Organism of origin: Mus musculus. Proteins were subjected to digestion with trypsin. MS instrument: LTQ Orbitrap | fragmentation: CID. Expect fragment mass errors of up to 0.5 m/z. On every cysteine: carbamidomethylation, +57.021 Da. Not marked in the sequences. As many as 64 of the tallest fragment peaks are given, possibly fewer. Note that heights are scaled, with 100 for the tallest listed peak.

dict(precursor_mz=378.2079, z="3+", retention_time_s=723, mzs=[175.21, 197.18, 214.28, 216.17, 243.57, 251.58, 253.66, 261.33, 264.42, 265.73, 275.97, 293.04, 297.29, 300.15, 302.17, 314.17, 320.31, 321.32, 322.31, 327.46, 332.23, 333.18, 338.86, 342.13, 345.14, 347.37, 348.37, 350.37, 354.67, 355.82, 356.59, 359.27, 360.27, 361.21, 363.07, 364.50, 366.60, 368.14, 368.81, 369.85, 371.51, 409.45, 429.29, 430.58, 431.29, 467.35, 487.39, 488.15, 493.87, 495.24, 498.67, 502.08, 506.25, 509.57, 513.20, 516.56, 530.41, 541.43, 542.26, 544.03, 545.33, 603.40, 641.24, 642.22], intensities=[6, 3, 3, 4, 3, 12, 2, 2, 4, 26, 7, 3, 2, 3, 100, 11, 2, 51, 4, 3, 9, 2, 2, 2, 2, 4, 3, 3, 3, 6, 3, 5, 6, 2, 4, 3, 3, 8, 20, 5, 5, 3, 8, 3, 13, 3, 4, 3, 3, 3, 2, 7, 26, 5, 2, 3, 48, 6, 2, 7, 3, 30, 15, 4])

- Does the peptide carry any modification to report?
  No modifications to list.

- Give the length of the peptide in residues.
  The peptide is 9 residues long.

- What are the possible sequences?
  HRHVPPSFR [very high, 99%]

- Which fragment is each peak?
  m/z 175.21: y1
m/z 265.73: b4^2
m/z 302.17: y5^2
m/z 314.17: b5^2
m/z 431.29: b3
m/z 506.25: y4
m/z 530.41: b4
m/z 603.40: y5

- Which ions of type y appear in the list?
  y1, y4 and y5.

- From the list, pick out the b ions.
  b3, b4 and b5.